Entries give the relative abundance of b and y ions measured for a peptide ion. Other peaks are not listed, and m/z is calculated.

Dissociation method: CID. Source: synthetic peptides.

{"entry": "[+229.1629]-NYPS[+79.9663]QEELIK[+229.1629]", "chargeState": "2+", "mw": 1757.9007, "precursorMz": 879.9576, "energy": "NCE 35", "x": [344.213,376.276,489.360,507.276,578.297,602.444,604.329,708.355,731.486,771.328,860.529,988.588,1028.429,1155.586,1157.471,1252.639,1270.555,1383.640,1415.702], "i": [30.0,39.0,21.0,100.0,1.0,25.0,3.0,2.0,20.0,2.0,10.0,25.0,8.0,48.0,8.0,53.0,7.0,20.0,4.0], "annotation": ["b1","y1","y2","b2","y7++","y3","b3","y9++","y4","b4","y5","y6","b6","y7","b7","y8","b8","b9","y9"]}

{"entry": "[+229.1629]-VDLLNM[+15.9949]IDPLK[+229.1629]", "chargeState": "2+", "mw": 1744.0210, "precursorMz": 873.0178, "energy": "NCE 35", "x": [376.276,444.266,557.350,586.413,670.434,701.440,784.477,814.524,931.512,1044.596,1075.602,1159.623,1188.686,1301.770], "i": [12.2,14.6,4.9,100.0,9.8,7.3,7.3,7.3,2.4,4.9,4.9,56.1,2.4,4.9], "annotation": ["y1","b2","b3","y3","b4","y4","b5","y5","b6","b7","y7","b8","y8","y9"]}

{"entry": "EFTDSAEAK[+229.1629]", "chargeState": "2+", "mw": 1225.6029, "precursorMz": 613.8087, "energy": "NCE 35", "x": [277.118,367.716,376.276,378.166,447.313,475.753,493.193,549.287,576.355,580.225,647.393,651.262,734.425,780.305,849.452,851.342,950.499], "i": [3.0,1.0,89.0,5.0,100.0,25.0,6.0,1.0,82.0,11.0,28.0,19.0,17.0,25.0,10.0,28.0,10.0], "annotation": ["b2","y5++","y1","b3","y2","y7++","b4","y8++","y3","b5","y4","b6","y5","b7","y6","b8","y7"]}

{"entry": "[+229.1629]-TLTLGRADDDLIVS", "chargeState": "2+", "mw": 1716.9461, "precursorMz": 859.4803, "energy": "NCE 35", "x": [331.218,444.302,471.800,529.314,530.767,545.350,586.827,644.341,658.434,700.883,715.455,757.425,806.959,871.556,1057.620,1060.527,1172.647,1173.611,1274.659,1287.674,1387.743,1400.758,1513.842], "i": [2.0,2.0,12.0,26.0,2.0,3.0,28.0,47.0,3.0,48.0,2.0,100.0,79.0,1.0,2.0,2.0,1.0,2.0,3.0,3.0,2.0,4.0,3.0], "annotation": ["b1","b2","b7++","b8++","y10++","b3","b9++","b10++","b4","b11++","b5","b12++","b13++","b6","b8","y10","b9","y11","y12","b10","y13","b11","b12"]}

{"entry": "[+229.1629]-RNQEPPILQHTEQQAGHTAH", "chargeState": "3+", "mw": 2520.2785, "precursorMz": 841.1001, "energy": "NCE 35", "x": [314.690,328.162,379.211,386.271,427.738,465.220,476.264,489.723,500.314,522.242,532.806,589.348,593.279,608.776,628.373,653.377,672.806,721.338,729.348,757.415,772.431,834.416,849.396,854.468,882.942,900.981,947.464,951.521,965.011,978.439,1000.529,1011.493,1029.040,1064.605,1068.515,1079.486,1097.569,1148.093,1177.689,1183.612,1216.545,1305.748,1344.604,1442.807,1457.688,1764.878], "i": [2.0,7.0,12.0,2.0,3.0,3.0,6.0,1.0,2.0,9.0,14.0,20.0,8.0,13.0,5.0,38.0,2.0,23.0,10.0,50.0,17.0,4.0,1.0,3.0,44.0,10.0,3.0,3.0,13.0,12.0,34.0,2.0,15.0,17.0,1.0,17.0,23.0,17.0,10.0,100.0,14.0,12.0,5.0,1.0,3.0,3.0], "annotation": ["b3++","y3","b4++","b1","b5++","y4","b6++","y9++","b2","y5","b7++","b8++","y6","y11++","b3","b9++","y12++","y7","y13++","b4","b11++","y15++","y8","b5","y16++","b13++","y17++","b6","b14++","y9","b15++","y18++","b16++","b7","y19++","y10","b17++","b18++","b8","b19++","y11","b9","y12","b10","y13","y16"]}

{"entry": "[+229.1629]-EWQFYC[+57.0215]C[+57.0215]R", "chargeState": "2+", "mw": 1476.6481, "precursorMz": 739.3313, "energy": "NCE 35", "x": [329.625,335.150,359.213,467.189,495.180,545.292,560.229,658.244,673.351,805.312,820.419,933.371,983.482,1119.450,1143.513,1303.544], "i": [1.0,8.0,57.0,1.0,15.0,47.0,6.0,35.0,100.0,47.0,81.0,32.0,76.0,95.0,34.0,18.0], "annotation": ["y4++","y2","b1","y6++","y3","b2","y7++","y4","b3","y5","b4","y6","b5","y7","b6","b7"]}

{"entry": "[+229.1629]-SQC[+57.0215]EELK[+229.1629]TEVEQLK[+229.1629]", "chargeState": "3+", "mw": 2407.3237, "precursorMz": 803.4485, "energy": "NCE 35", "x": [317.202,376.276,445.261,489.360,605.291,617.418,667.363,716.942,717.887,734.334,746.461,773.484,782.408,831.942,838.006,845.529,863.377,896.464,902.527,960.493,974.572,976.461,982.542,1017.035,1046.572,1075.620,1333.719,1432.878,1563.809,1662.877,1791.920], "i": [6.0,27.0,7.0,18.0,5.0,30.0,40.0,19.0,15.0,13.0,32.0,39.0,100.0,38.0,20.0,39.0,26.0,65.0,11.0,56.0,15.0,13.0,16.0,32.0,11.0,23.0,2.0,2.0,3.0,2.0,2.0], "annotation": ["b1","y1","b2","y2","b3","y3","b7++","y8++","b8++","b4","y4","y9++","b9++","b10++","y10++","y5","b5","b11++","y11++","b12++","y6","b6","y12++","b13++","y13++","y7","b7","y8","b9","b10","b11"]}

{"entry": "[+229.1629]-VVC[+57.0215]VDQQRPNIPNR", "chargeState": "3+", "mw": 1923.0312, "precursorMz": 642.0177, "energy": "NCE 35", "x": [329.239,355.701,386.215,428.307,433.751,497.781,499.299,561.810,588.338,607.829,613.342,619.323,668.858,687.406,710.394,713.377,748.873,769.919,798.407,802.433,875.467,930.492,1058.550], "i": [5.0,1.0,6.0,4.0,2.0,2.0,1.0,100.0,5.0,10.0,1.0,1.0,1.0,5.0,16.0,9.0,5.0,18.0,19.0,45.0,12.0,2.0,2.0], "annotation": ["b1","y6++","y3","b2","y7++","y8++","y4","y9++","b3","b8++","y5","y10++","y11++","b4","y6","b10++","y12++","b11++","y13++","b5","b13++","b6","b7"]}

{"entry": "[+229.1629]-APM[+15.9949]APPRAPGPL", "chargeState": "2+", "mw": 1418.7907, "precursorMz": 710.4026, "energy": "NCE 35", "x": [229.155,286.176,301.207,383.229,402.740,454.266,483.773,511.776,519.292,545.295,560.303,567.818,596.329,610.367,616.333,644.855,804.473,875.510,966.539,1022.545,1037.576,1119.598,1191.651], "i": [7.0,2.0,63.0,11.0,4.0,5.0,11.0,1.0,10.0,6.0,32.0,1.0,7.0,2.0,19.0,5.0,58.0,24.0,4.0,2.0,6.0,100.0,1.0], "annotation": ["y2","y3","b1","y4","y8++","y5","b7++","y10++","b8++","b3","y11++","b9++","b10++","y6","b4","b11++","y8","y9","b7","y10","b8","y11","b10"]}